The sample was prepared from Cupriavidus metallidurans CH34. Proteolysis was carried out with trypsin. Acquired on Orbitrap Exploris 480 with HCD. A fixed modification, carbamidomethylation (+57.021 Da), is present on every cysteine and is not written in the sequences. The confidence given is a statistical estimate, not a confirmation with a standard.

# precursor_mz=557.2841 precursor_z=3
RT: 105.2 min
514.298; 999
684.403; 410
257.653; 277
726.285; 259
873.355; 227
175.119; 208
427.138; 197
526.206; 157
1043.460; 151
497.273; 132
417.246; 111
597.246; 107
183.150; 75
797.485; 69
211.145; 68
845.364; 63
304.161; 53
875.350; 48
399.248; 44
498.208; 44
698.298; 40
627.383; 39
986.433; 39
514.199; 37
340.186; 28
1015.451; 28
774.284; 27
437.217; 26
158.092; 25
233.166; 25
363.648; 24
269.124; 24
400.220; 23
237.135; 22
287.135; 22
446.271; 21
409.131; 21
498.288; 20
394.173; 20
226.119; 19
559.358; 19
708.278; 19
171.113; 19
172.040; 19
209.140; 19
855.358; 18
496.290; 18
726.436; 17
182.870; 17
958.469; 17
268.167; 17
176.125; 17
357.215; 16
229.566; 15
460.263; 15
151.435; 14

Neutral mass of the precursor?
(m/z − 1.00728) × 3 = 1668.830 Da.

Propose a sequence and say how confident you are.
1) CEHVAEFLGIPLER (confidence 99%)

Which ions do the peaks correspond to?
y1-NH3 (158.092), int. VA (171.113), y1 (175.119), y1 isotope (176.125), int. IP-CO (183.150), int. HV-CO (209.140), int. IP (211.145), int. HV (237.135), y4²⁺ (257.653), int. GIP (268.167), y2-NH3 (287.135), y2 (304.161), int. PLE (340.186), b6²⁺ (363.648), y7²⁺ (399.248), y3-NH3 (400.220), b3-H2O (409.131), y3 (417.246), b3 (427.138), int. EHVA (437.217), y4-H2O (496.290), y4-NH3 (497.273), a4 (498.208), y4 (514.298), b4 (526.206), b5 (597.246), y5 (627.383), y6 (684.403), b6-H2O (708.278), b6 (726.285), y7 (797.485), a7 (845.364), b7 (873.355), b8 (986.433), b9 (1043.460)